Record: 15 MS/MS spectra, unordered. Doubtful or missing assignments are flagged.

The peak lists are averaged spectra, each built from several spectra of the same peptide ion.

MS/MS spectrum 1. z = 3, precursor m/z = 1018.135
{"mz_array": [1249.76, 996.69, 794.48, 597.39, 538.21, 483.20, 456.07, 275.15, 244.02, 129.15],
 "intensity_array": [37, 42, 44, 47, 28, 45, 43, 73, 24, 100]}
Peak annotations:
mz,ion
275.15,y2+ +KK
794.48,y7+
129.15,y1-H2O+
456.07,b4-H2O+
538.21,y10-H2O++ or y10-NH3++
Proposed sequence: SWEAEQGNANDPGADFDGVPSNVVSAYKK
ID confidence: 60%
Other possibilities: anything else (40%)

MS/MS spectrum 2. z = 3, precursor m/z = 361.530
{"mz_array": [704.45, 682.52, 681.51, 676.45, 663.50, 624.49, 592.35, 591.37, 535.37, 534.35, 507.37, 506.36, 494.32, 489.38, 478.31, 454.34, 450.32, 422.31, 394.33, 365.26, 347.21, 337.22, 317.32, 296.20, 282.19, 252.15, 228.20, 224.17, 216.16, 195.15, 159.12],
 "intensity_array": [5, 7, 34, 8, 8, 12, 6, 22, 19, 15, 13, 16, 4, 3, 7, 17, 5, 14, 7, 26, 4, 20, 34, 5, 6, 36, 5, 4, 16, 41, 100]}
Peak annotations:
mz,ion
317.32,y3+ +GLK
454.34,y4+ +H
624.49,y6+ +IG
681.51,y7+ +G
216.16,b2+ +TN
494.32,y5-NH3+
159.12,W immonium
682.52,y7+ isotope
Proposed sequence: TNWGIGHGLK
ID confidence: 98%
Mods: none; Matched intensity: 43%; Bond coverage: 5 of 9; Organism: Zea mays

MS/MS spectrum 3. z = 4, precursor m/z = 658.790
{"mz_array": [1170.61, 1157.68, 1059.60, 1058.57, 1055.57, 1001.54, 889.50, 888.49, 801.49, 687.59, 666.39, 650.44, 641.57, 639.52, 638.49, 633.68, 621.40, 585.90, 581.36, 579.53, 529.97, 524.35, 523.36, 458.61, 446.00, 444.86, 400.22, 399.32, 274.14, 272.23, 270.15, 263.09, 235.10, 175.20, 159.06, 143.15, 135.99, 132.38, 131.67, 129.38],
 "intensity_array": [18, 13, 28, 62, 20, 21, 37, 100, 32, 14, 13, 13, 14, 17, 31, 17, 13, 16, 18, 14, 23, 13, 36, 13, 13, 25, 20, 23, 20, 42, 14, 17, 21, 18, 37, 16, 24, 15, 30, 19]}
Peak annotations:
mz,ion
175.20,y1+ +R
272.23,y2+ +P
523.36,y4+ +NH
638.49,y5+ +D
801.49,y6+ +Y
888.49,y7+ +S
444.86,y7++
1001.54,y8+ +I
1058.57,y9+ +G
529.97,y9++
1157.68,y10+ +V
579.53,y10++
159.06,b2+ +SA
274.14,b3+ +D
1055.57,b18++
621.40,y5-NH3+
524.35,y4+ isotope
639.52,y5+ isotope
889.50,y7+ isotope
1059.60,y9+ isotope
Proposed sequence: SADFQERESYDM(+15.99)VGISYDNHPR
ID confidence: 99%
Mods: oxidation on M12; Matched intensity: 63%; Bond coverage: 11 of 21; Organism: Zea mays

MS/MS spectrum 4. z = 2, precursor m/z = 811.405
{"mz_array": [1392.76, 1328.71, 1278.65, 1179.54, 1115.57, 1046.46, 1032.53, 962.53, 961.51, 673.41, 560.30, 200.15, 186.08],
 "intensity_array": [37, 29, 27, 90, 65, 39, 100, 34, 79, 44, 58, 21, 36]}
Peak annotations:
mz,ion
560.30,y5+
673.41,y6+ +L
961.51,y9+ +C(+57.02)GA
1032.53,y10+ +A
1179.54,y11+ +M(+15.99)
1278.65,y12+ +V
1392.76,y13+ +N
962.53,y9+ isotope
Proposed sequence: TQNVM(+15.99)AC(+57.02)GALSNIVK
ID confidence: 99%
Mods: oxidation on M5 and carbamidomethylation on C7; Matched intensity: 71%; Bond coverage: 7 of 14

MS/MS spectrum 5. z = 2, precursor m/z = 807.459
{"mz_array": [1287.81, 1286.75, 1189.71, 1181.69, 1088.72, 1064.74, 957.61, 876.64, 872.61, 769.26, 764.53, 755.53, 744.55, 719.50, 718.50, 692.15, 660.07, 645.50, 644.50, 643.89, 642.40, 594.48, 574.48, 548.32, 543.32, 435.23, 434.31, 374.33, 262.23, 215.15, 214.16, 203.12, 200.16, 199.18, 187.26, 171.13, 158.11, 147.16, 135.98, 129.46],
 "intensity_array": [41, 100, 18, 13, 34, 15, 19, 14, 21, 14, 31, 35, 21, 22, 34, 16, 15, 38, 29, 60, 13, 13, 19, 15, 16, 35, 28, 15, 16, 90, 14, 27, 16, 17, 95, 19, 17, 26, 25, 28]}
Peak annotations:
mz,ion
147.16,y1+ +K
374.33,y3+ +NL
574.48,y5+ +SL
645.50,y6+ +A
744.55,y7+ +V
872.61,y8+ +Q
1088.72,y10+ +SE
1189.71,y11+ +T
1286.75,y12+ +P
643.89,y12++
215.15,b2+ +TL
187.26,a2+
1287.81,y12+ isotope
Proposed sequence: TLIPTSEQVASLNLK
ID confidence: 99%
Mods: none; Matched intensity: 51%; Bond coverage: 10 of 14

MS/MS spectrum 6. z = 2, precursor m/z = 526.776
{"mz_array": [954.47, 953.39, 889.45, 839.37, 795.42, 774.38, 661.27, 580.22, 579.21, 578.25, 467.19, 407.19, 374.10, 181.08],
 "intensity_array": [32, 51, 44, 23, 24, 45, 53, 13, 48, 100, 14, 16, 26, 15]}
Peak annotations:
mz,ion
374.10,y3+ +NIK
578.25,y5+ +FG
953.39,y8+ +DIM(+15.99)
661.27,b6-H2O+
579.21,y5+ isotope
954.47,y8+ isotope
Proposed sequence: VDIM(+15.99)FGNIK
ID confidence: 90%
Mods: oxidation on M4; Matched intensity: 62%; Bond coverage: 3 of 8; Organism: Zea mays

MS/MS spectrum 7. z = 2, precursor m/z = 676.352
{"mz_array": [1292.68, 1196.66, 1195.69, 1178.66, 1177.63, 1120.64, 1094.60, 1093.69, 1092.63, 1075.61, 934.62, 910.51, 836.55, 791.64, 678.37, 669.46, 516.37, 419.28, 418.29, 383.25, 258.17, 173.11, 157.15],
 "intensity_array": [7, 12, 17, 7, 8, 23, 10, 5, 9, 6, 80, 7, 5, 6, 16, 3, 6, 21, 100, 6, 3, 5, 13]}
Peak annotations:
mz,ion
418.29,y4+
910.51,y8+
1094.60,y10+ +AL
1195.69,y11+ +T
258.17,b2+ +RT
934.62,b8+
1120.64,b10+ +GE
1177.63,b11+ +G
157.15,y1-H2O+
516.37,y5-NH3+
678.37,a6+
791.64,a7+
1092.63,a10+
419.28,y4+ isotope
1196.66,y11+ isotope
Proposed sequence: RTALTYLDGEGR
ID confidence: 99%
Mods: none; Matched intensity: 88%; Bond coverage: 6 of 11

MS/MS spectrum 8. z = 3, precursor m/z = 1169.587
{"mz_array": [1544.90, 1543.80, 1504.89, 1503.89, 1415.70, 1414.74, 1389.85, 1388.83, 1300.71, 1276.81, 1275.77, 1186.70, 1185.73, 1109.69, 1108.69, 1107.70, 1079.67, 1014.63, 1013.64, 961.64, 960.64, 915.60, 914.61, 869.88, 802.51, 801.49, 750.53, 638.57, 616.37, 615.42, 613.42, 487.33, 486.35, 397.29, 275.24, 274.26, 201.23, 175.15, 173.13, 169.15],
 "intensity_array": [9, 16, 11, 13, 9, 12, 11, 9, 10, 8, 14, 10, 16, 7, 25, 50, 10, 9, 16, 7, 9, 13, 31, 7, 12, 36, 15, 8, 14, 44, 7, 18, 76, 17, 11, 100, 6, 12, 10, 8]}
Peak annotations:
mz,ion
175.15,y1+ +R
274.26,y2+ +V
486.35,y4+ +PD
615.42,y5+ +E
801.49,y6+ +W
914.61,y7+ +L
1013.64,y8+ +V
1185.73,y10+ +GD
1300.71,y11+ +D
1414.74,y12+ +N
1543.80,y13+ +E
201.23,b2+ +SI
750.53,b6+
960.64,b8+ +PL
1107.70,b9+ +F
1275.77,b11+ +PA
638.57,b11++
1388.83,b12+ +I
1503.89,b13+ +D
869.88,b15++ +FS
173.13,a2+
1079.67,a9+
487.33,y4+ isotope
616.37,y5+ isotope
802.51,y6+ isotope
915.60,y7+ isotope
961.64,b8+ isotope
1014.63,y8+ isotope
1108.69,b9+ isotope
1276.81,b11+ isotope
1415.70,y12+ isotope
1504.89,b13+ isotope
1544.90,y13+ isotope
Proposed sequence: SITEYRPLFPAIDFSLIENDGDVLWEPDVR
ID confidence: 99%
Mods: none; Matched intensity: 90%; Bond coverage: 19 of 29

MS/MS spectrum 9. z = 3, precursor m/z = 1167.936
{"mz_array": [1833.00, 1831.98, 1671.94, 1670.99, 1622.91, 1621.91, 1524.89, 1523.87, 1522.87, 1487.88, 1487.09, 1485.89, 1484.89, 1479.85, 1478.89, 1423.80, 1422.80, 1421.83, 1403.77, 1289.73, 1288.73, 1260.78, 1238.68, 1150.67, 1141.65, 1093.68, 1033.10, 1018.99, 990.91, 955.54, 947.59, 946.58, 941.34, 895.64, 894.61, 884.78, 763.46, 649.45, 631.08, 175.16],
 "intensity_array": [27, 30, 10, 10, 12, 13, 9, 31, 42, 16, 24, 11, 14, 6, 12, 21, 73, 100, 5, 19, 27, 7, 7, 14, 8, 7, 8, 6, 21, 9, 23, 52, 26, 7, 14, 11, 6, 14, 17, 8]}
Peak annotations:
mz,ion
175.16,y1+ +R
649.45,y6+
946.58,y9+ +PSI
1093.68,y10+ +F
1150.67,y11+ +G
1421.83,y14+ +PSS
1522.87,y15+ +T
1621.91,y16+ +V
1831.98,y18+ +PL
1487.09,y27++
894.61,b8+
1288.73,b11+ +C(+57.02)PH
1484.89,b13+ +PV
1670.99,b14+ +W
884.78,b15++ +P
941.34,b16++ +L
990.91,b17++ +V
1403.77,y14-H2O+
763.46,b7-H2O+
1260.78,a11+
895.64,b8+ isotope
947.59,y9+ isotope
1289.73,b11+ isotope
1422.80,y14+ isotope
1485.89,b13+ isotope
1523.87,y15+ isotope
1622.91,y16+ isotope
1671.94,b14+ isotope
1833.00,y18+ isotope
Proposed sequence: TTLTIHNLC(+57.02)PHPVWPLVTPSSGFPSISTNTAR
ID confidence: 90%
Mods: carbamidomethylation on C9; Matched intensity: 85%; Bond coverage: 14 of 31

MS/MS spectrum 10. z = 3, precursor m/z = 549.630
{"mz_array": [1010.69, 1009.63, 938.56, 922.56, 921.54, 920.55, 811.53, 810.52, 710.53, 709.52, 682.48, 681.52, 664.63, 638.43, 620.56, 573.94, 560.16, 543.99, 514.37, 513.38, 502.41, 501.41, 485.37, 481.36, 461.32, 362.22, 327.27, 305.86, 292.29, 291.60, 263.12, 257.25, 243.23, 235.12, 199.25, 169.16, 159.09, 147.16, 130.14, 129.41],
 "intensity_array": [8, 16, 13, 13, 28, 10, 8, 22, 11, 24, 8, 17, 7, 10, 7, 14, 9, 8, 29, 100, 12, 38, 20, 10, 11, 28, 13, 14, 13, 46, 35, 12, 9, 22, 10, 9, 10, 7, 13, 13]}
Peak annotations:
mz,ion
147.16,y1+ +K
501.41,y5+
638.43,y6+ +H
810.52,y8+ +GD
938.56,y9+ +Q
327.27,b3+ +RGL
513.38,b4+ +W
257.25,b4++
305.86,b5++ +P
709.52,b6+ +V
1009.63,b9+ +QGD
573.94,b10++ +H
130.14,y1-NH3+
620.56,y6-H2O+
920.55,y9-H2O+
921.54,y9-NH3+
485.37,a4+
681.52,a6+
543.99,prec-H2O+++
159.09,W immonium
502.41,y5+ isotope
514.37,b4+ isotope
710.53,b6+ isotope
811.53,y8+ isotope
922.56,y9-NH3+ isotope
1010.69,b9+ isotope
Proposed sequence: RGLWPVQGDHPLGSK
ID confidence: 99%
Mods: none; Matched intensity: 67%; Bond coverage: 8 of 14

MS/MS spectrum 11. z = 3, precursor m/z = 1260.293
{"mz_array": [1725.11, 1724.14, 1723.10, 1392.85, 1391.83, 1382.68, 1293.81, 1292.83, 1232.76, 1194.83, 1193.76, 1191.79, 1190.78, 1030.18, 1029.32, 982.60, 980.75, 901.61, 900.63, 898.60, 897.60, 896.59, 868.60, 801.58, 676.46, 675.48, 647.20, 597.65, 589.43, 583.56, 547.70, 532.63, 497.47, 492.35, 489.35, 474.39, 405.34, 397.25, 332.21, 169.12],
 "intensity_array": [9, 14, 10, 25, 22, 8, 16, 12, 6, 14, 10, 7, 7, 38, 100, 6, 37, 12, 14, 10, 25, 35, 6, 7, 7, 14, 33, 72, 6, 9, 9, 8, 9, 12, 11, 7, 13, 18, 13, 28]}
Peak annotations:
mz,ion
489.35,y4+
675.48,y5+ +W
1190.78,y9+
980.75,y16++
1029.32,y17++ +P
1194.83,y20++ +PAY
1293.81,y22++ +VV
405.34,b4+
492.35,b5+ +S
589.43,b6+ +P
896.59,b9+ +PPL
497.47,b10++ +P
1193.76,b12+ +AE
597.65,b12++
1292.83,b13+ +V
647.20,b13++
1391.83,b14+ +V
1723.10,b17+ +PAY
474.39,b5-H2O+
169.12,a2+
868.60,a9+
676.46,y5+ isotope
897.60,b9+ isotope
Proposed sequence: VPAHSPPPLPAEVVPAYPPPESEDDETWVWTQIK
ID confidence: 90%
Mods: none; Matched intensity: 70%; Bond coverage: 13 of 33

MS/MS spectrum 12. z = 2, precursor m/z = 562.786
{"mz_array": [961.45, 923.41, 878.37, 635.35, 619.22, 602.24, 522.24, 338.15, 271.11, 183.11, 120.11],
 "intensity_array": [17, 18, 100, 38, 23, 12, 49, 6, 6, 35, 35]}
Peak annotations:
mz,ion
522.24,y4+
635.35,y5+ +I
878.37,y7+ +NE
961.45,b8-NH3+
120.11,F immonium
Proposed sequence: VM(+15.99)NEIDFIK
ID confidence: 90%
Mods: oxidation on M2; Matched intensity: 70%; Bond coverage: 3 of 8

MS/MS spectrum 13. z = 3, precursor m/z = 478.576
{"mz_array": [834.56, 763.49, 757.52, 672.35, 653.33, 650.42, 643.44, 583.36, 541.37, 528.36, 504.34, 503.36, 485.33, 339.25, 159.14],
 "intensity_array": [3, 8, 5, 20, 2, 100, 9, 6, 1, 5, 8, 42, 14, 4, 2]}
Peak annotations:
mz,ion
503.36,y4+
650.42,y5+ +F
763.49,y6+ +I
834.56,y7+ +A
485.33,b4+
583.36,b5-NH3+
653.33,b6-H2O+
643.44,a6+
504.34,y4+ isotope
Proposed sequence: RNDVDAIFEQAR
ID confidence: 90%
Mods: none; Matched intensity: 84%; Bond coverage: 5 of 11

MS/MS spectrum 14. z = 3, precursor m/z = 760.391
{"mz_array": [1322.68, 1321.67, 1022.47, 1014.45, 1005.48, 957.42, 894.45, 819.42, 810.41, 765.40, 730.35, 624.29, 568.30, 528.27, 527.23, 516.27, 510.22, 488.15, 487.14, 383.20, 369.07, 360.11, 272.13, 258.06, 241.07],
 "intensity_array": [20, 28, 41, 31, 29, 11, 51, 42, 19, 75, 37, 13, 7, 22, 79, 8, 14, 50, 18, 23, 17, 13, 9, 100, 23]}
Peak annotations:
mz,ion
765.40,y6+
383.20,y6++
894.45,y7+ +E
527.23,b5+
624.29,b6+ +P
810.41,b7+ +W
957.42,b8+ +F
1014.45,b9+ +G
258.06,y2-NH3+
1005.48,y8-H2O+
819.42,y13-H2O++
510.22,b5-NH3+
272.13,a3+
528.27,b5+ isotope
Proposed sequence: VAEQVPWFGIEQ(+0.98)EYTLLQK
ID confidence: 75%
Other possibilities: VAEQ(+0.98)VPWFGIEQEYTLLQK (10%)
The peaks do not settle the modification site.

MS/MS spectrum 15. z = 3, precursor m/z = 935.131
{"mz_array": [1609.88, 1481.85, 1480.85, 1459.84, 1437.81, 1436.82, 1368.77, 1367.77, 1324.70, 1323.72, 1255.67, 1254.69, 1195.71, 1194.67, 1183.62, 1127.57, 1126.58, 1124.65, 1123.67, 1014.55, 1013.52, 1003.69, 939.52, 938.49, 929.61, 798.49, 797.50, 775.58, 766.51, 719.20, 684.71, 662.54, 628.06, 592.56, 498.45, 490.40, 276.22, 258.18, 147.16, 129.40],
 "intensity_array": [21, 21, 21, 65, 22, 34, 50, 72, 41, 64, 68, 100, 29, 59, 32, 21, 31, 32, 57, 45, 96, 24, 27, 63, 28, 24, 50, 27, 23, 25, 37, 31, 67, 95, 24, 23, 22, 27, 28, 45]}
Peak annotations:
mz,ion
147.16,y1+ +K
276.22,y2+ +E
490.40,y4+ +TL
766.51,y6+ +FE
938.49,y8+ +GD
1123.67,y10+ +GK
1194.67,y11+ +A
1323.72,y12+ +E
662.54,y12++
1436.82,y13+ +I
719.20,y13++
775.58,y14++ +L
797.50,b6+
1013.52,b8+ +SE
1126.58,b9+ +I
1183.62,b10+ +G
592.56,b10++
1254.69,b11+ +A
628.06,b11++
1367.77,b12+ +L
684.71,b12++
1480.85,b13+ +I
1609.88,b14+ +E
258.18,y2-H2O+
498.45,b8-H2O++
929.61,prec-H2O+++
798.49,b6+ isotope
939.52,y8+ isotope
1014.55,b8+ isotope
1124.65,y10+ isotope
1127.57,b9+ isotope
1195.71,y11+ isotope
1255.67,b11+ isotope
1324.70,y12+ isotope
1368.77,b12+ isotope
1437.81,y13+ isotope
1481.85,b13+ isotope
Proposed sequence: RYQSFDSEIGALIEAGKGDFETLEK
ID confidence: 99%
Mods: none; Matched intensity: 92%; Bond coverage: 14 of 24

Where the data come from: The origin of the sample is Zea mays. Fragmentation was done with HCD. The fragment scans are low resolution (about ±0.5 m/z).